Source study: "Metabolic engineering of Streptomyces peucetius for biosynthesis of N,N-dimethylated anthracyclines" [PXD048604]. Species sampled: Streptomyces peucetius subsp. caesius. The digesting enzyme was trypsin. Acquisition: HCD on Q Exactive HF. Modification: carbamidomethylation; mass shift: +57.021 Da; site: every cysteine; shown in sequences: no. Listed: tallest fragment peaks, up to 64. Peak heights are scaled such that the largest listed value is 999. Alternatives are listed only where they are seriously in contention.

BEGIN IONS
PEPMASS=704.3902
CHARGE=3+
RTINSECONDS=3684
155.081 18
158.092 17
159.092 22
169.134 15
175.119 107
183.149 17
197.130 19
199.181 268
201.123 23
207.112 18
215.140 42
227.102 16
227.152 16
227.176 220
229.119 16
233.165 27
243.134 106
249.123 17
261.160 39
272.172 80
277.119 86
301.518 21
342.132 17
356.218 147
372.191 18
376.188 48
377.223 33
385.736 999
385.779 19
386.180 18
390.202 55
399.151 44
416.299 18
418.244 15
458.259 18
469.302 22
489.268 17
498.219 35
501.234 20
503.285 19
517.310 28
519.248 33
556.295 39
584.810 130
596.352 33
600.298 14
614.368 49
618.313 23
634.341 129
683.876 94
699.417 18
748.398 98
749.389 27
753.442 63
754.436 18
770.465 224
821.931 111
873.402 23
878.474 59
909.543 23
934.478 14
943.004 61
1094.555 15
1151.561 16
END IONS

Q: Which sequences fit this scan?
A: LLELFEVVGPEDPRVTAAR [confident, 99%]

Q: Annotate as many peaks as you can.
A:
mz,ion
155.081,int(GP)
158.092,y1-NH3+
175.119,y1+
199.181,a2+
201.123,int(VT)
215.140,int(LE-CO)
227.102,int(PE)
227.176,b2+
229.119,int(EV)
233.165,int(LF-CO)
243.134,int(LE)
249.123,int(FE-CO)
261.160,int(LF)
277.119,int(FE)
342.132,int(PED)
356.218,b3+
372.191,int(ELF-H2O)
376.188,int(FEV)
377.223,y7-NH3++
385.736,y7++
390.202,int(ELF)
399.151,int(GPED)
418.244,y4+
469.302,b4+
489.268,int(LFEV)
503.285,int(LELF)
517.310,y5+
519.248,int(ELFE)
556.295,y10++
584.810,y11++
596.352,int(PRVTAA)
634.341,y12++
683.876,y13++
748.398,y14++
753.442,y7-NH3+
770.465,y7+
821.931,y15++
878.474,y16++
934.478,y17-NH3++
943.004,y17++
1094.555,y10-NH3+